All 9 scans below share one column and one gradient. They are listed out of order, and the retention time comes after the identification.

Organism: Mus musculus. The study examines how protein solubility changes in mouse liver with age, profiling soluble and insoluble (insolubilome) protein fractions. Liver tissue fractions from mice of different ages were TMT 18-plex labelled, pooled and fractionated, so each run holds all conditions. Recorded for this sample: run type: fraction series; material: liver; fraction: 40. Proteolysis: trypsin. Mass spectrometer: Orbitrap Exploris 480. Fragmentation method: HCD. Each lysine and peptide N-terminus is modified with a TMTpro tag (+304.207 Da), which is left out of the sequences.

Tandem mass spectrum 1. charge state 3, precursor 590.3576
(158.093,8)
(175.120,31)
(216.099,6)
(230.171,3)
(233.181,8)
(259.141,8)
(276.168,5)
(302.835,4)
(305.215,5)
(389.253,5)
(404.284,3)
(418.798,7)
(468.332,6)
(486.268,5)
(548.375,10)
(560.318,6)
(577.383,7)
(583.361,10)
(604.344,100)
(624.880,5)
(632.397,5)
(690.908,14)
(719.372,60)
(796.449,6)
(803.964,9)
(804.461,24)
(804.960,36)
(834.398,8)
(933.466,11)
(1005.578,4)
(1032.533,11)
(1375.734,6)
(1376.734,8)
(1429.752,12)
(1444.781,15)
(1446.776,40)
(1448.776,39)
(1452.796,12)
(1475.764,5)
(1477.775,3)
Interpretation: KVVDDTNITR (almost certain, 99%)
Explained peaks:
- y5, 604.344
- y6, 719.372
- y1, 175.120
- b7++, 690.908
- y9, 1032.533
- y8, 933.466
- b5++, 583.361
- y2-NH3, 259.141
- y1-NH3, 158.093
- y7, 834.398
- b2++, 418.798
- b3++, 468.332
- TN internal, 216.099
- tag ion, 305.215
- y4-NH3, 486.268
- y3, 389.253
- y2, 276.168
- b6-H2O++, 624.880
Eluted at 19.5 min

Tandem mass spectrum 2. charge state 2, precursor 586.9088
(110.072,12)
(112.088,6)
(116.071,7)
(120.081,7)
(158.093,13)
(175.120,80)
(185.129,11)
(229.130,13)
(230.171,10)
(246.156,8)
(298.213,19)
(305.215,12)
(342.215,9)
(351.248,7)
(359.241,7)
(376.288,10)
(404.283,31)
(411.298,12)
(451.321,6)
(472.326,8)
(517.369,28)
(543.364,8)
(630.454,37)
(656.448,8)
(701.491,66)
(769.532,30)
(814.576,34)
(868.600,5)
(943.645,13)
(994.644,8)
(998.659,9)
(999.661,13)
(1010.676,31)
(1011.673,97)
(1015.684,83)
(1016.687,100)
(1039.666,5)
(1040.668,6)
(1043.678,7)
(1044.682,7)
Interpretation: VLIALLAR (almost certain, 99%)
Explained peaks:
- y1, 175.120
- b4, 701.491
- b3, 630.454
- b5, 814.576
- b1, 404.283
- y7, 769.532
- b2, 517.369
- LIA internal, 298.213
- y1-NH3, 158.093
- y2-NH3, 229.130
- tag ion, 305.215
- LIAL internal, 411.298
- IA internal, 185.129
- a1, 376.288
- y3-NH3, 342.215
- y4, 472.326
- y5, 543.364
- y2, 246.156
- y6, 656.448
- y3, 359.241
- imm. R-NH3, 112.088
Eluted at 85.5 min

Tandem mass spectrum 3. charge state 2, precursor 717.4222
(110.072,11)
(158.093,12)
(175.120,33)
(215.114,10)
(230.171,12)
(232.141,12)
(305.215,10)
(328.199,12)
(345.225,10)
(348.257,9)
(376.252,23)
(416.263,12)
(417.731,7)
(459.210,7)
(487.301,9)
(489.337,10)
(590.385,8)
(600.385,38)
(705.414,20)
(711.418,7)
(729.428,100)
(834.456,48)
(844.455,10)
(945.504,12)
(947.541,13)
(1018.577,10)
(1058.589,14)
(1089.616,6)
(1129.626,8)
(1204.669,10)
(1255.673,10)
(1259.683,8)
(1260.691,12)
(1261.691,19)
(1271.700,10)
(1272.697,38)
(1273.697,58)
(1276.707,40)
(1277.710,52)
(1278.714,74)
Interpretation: ALTDELAALGR (almost certain, 99%)
Explained peaks:
- y7, 729.428
- b5, 834.456
- y6, 600.385
- y1, 175.120
- b1, 376.252
- b4, 705.414
- y10, 1058.589
- b6, 947.541
- y4, 416.263
- y1-NH3, 158.093
- y9, 945.504
- y2, 232.141
- y3-NH3, 328.199
- b2, 489.337
- y2-NH3, 215.114
- y8, 844.455
- b7, 1018.577
- tag ion, 305.215
- y3, 345.225
- y5, 487.301
- a1, 348.257
- b3, 590.385
- y7-H2O, 711.418
- LTDE internal, 459.210
- b8, 1089.616
Eluted at 56.9 min

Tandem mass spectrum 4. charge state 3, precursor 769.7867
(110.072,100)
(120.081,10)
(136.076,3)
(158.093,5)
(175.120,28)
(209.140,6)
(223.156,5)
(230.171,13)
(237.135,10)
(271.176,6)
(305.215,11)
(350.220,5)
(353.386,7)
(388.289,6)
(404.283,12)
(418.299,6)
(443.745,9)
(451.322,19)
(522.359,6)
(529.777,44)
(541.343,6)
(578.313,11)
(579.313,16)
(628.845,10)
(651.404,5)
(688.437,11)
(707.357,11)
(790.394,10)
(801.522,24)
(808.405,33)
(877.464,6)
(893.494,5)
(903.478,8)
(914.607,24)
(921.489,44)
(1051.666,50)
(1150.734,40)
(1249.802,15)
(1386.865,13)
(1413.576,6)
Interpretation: SADETIHVVHLILSSLLR (almost certain, 99%)
Explained peaks:
- imm. H, 110.072
- y9, 1051.666
- b6, 921.489
- b7++, 529.777
- y10, 1150.734
- b5, 808.405
- y1, 175.120
- y7, 801.522
- y8, 914.607
- b8++, 579.313
- y11, 1249.802
- y12, 1386.865
- b3, 578.313
- b4, 707.357
- y6, 688.437
- tag ion, 305.215
- b9++, 628.845
- b5-H2O, 790.394
- HV internal, 237.135
- b6-H2O, 903.478
- y2-NH3, 271.176
- HV-CO internal, 209.140
- IHV internal, 350.220
- y1-NH3, 158.093
- a6, 893.494
Eluted at 94.9 min

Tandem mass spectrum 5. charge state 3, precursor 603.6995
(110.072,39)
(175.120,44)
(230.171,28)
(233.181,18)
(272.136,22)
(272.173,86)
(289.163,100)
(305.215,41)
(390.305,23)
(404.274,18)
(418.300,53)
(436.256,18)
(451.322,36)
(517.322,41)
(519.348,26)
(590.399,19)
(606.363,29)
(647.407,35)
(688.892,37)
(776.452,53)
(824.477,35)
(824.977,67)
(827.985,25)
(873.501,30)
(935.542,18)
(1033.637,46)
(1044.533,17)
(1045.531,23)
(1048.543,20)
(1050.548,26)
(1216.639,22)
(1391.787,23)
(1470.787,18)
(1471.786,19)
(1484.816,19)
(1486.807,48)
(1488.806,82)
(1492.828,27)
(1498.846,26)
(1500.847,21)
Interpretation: LTQEPESIRK (almost certain, 99%)
Explained peaks:
- b1, 418.300
- b4, 776.452
- y6, 1033.637
- y6++, 517.322
- tag ion, 305.215
- y1, 451.322
- b3, 647.407
- b5, 873.501
- b2, 519.348
- a1, 390.305
- y9, 1391.787
- y2-NH3, 590.399
- y4++, 404.274
Eluted at 24.5 min

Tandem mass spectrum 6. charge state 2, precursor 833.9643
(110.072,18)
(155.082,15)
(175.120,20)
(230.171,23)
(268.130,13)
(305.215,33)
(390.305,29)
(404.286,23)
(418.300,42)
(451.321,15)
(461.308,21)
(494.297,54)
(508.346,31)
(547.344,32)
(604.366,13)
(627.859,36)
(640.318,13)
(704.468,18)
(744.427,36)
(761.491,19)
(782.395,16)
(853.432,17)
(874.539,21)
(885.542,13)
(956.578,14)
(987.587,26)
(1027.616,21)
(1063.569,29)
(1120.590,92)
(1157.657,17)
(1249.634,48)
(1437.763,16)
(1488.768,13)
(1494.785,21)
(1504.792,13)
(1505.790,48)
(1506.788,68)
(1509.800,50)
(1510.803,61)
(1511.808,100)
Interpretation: LEGPLAAAHSSGPR (almost certain, 99%)
Explained peaks:
- y12, 1120.590
- y13, 1249.634
- b1, 418.300
- tag ion, 305.215
- b2, 547.344
- a1, 390.305
- y11, 1063.569
- b8, 1027.616
- y1, 175.120
- imm. H, 110.072
- y9, 853.432
- y8, 782.395
- b7, 956.578
- y6, 640.318
- b3, 604.366
- b6, 885.542
Eluted at 22.4 min

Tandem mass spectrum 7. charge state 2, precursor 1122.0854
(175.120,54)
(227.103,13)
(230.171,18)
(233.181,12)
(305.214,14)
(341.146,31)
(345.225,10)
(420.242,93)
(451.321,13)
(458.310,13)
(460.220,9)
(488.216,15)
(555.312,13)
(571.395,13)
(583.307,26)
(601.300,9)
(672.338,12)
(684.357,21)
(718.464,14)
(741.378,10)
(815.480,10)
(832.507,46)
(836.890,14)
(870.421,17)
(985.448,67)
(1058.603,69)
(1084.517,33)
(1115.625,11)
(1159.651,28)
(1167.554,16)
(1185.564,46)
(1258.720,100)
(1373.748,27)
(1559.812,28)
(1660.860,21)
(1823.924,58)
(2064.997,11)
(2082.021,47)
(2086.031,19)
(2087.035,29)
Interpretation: DYTGEDVTPENFLAVLR (almost certain, 99%)
Explained peaks:
- y11, 1258.720
- b1, 420.242
- y9, 1058.603
- b6, 985.448
- y16, 1823.924
- y1, 175.120
- y7, 832.507
- b8, 1185.564
- b7, 1084.517
- PEN internal, 341.146
- y10, 1159.651
- y14, 1559.812
- y12, 1373.748
- b2, 583.307
- b3, 684.357
- y15, 1660.860
- b5, 870.421
- b8-H2O, 1167.554
- PENF internal, 488.216
- y6, 718.464
- tag ion, 305.214
- a2, 555.312
- y4, 458.310
- y5, 571.395
- PE internal, 227.103
- PENFLA internal, 672.338
- y7-NH3, 815.480
- b4, 741.378
- PENFL internal, 601.300
Eluted at 87.7 min

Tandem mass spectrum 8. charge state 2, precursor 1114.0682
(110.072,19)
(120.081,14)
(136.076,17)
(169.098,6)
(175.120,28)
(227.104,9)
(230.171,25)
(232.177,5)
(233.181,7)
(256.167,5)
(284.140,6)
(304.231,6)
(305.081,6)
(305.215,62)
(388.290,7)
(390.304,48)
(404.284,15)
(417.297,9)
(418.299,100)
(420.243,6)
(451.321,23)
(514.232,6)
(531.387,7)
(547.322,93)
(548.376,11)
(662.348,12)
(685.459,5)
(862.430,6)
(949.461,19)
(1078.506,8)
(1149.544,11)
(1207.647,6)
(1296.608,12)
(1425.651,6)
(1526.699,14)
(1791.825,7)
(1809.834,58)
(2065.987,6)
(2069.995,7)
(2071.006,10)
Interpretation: LPWTEFAESAEDGLTTR (almost certain, 99%)
Explained peaks:
- b1, 418.299
- y5, 547.322
- tag ion, 305.215
- y16, 1809.834
- a1, 390.304
- y1, 175.120
- y9, 949.461
- imm. F, 120.081
- y14, 1526.699
- y12, 1296.608
- y6, 662.348
- y11, 1149.544
- y10, 1078.506
- y16-H2O, 1791.825
- PW internal, 284.140
- y8, 862.430
- PWTE internal, 514.232
- y13, 1425.651
Eluted at 85.2 min

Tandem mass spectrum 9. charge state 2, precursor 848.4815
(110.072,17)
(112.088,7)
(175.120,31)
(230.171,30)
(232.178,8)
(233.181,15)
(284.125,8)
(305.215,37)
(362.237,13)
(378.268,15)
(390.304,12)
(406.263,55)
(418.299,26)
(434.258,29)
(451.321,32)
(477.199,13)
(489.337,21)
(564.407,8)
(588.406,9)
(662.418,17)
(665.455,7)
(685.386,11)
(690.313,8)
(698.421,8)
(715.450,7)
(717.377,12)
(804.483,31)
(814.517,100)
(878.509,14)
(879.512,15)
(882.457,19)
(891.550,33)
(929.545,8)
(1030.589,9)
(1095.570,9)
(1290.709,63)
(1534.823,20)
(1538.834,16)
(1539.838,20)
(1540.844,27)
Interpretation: TPYTDVNIVTIR (highly likely, 90%)
Explained peaks:
- y7, 814.517
- y11, 1290.709
- b1, 406.263
- tag ion, 305.215
- y1, 175.120
- b5, 882.457
- a1, 378.268
- PYTD internal, 477.199
- y9, 1030.589
- b7, 1095.570
- PYTDVN internal, 690.313
- y8, 929.545
- y6-NH3, 698.421
- imm. R-NH3, 112.088
- y6, 715.450
Eluted at 47.0 min